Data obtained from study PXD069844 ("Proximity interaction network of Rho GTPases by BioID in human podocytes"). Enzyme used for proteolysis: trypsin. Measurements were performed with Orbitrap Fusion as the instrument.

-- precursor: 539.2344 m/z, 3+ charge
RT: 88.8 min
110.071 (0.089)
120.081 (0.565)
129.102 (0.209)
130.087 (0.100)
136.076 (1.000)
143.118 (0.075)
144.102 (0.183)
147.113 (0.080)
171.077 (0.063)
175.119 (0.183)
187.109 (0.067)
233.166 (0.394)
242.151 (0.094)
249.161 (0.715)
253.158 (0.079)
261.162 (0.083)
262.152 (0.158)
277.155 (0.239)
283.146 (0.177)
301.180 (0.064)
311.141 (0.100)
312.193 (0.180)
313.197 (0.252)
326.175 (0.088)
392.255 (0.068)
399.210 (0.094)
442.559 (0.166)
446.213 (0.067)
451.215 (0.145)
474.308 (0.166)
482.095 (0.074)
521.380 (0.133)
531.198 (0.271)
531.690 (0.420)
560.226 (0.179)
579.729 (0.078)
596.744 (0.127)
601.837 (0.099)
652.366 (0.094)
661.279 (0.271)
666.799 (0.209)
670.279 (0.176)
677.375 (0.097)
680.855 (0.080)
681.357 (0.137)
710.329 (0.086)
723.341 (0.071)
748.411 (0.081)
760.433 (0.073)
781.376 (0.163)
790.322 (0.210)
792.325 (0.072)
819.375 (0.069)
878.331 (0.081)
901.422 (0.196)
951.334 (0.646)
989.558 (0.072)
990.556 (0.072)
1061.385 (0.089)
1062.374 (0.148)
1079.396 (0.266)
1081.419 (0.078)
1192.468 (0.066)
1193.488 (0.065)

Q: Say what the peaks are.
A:
y1 +R 175.119
y2 +S 262.152
y3 +H 399.210
y4 +C[Carboxymethyl] 560.226
y5 +T 661.279
y6 +E 790.322
y7 +C[Carboxymethyl] 951.334
y8 +Q 1079.396
y9 +L 1192.468
y9(2+) 596.744
y10(2+) +F 670.279
b2 +LY 277.155
y8-18 1061.385
y8-17 1062.374
y8-18(2+) 531.198
y8-17(2+) 531.690
a2 249.161
int(FL-28) 233.166
int(LQ) 242.151
int(FL) 261.162
int(YF-28) 283.146
int(YF) 311.141
imm. H 110.071
imm. F 120.081
imm. Y 136.076

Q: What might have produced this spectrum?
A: LYFLQC[Carboxymethyl]ETC[Carboxymethyl]HSR
Confidence: 0.99